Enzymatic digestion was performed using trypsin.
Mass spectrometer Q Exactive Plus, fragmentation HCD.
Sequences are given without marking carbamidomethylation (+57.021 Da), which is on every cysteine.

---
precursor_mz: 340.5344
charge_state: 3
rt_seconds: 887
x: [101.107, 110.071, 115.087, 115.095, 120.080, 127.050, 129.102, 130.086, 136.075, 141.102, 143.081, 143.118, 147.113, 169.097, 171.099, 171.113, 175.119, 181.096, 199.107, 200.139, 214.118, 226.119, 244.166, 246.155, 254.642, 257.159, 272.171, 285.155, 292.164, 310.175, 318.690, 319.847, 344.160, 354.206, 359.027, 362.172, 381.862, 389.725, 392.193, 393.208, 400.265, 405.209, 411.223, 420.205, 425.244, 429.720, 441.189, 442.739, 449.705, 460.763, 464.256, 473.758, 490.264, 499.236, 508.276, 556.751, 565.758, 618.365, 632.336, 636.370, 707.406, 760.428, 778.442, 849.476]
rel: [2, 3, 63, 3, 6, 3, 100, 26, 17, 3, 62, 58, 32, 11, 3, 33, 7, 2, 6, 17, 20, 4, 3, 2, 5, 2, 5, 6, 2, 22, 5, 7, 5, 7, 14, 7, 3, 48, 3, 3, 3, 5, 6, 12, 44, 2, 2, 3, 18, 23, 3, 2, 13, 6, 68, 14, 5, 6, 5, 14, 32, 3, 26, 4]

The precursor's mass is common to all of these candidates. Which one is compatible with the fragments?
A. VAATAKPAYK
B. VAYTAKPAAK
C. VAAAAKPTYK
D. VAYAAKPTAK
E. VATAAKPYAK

VAAAAKPTYK, candidate C. Matched b and y ions stand at 8 for A, 5 for B, 15 for C, 6 for D and 5 for E.

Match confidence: 99%
Fragment matches:
* 129.102 = y1-H2O
* 508.276 = y4
* 115.087 = int. AA-CO
* 143.081 = int. AA
* 143.118 = a2
* 389.725 = y7^2+
* 425.244 = y8^2+
* 171.113 = b2
* 147.113 = y1
* 707.406 = y6
* 130.086 = y1-NH3
* 778.442 = y7
* 460.763 = y9^2+
* 310.175 = y2
* 214.118 = int. AAA
* 200.139 = int. AK
* 136.075 = imm Y
* 636.370 = y5
* 490.264 = y4-H2O
* 362.172 = int. PTY
* 354.206 = y6^2+
* 199.107 = int. PT
* 285.155 = int. AAAA
* 411.223 = y3
* 618.365 = y5-H2O
* 318.690 = y5^2+
* 254.642 = y4^2+
* 344.160 = int. PTY-H2O
* 849.476 = y8
* 760.428 = y7-H2O
* 292.164 = y2-H2O
* 101.107 = imm K
* 181.096 = int. PT-H2O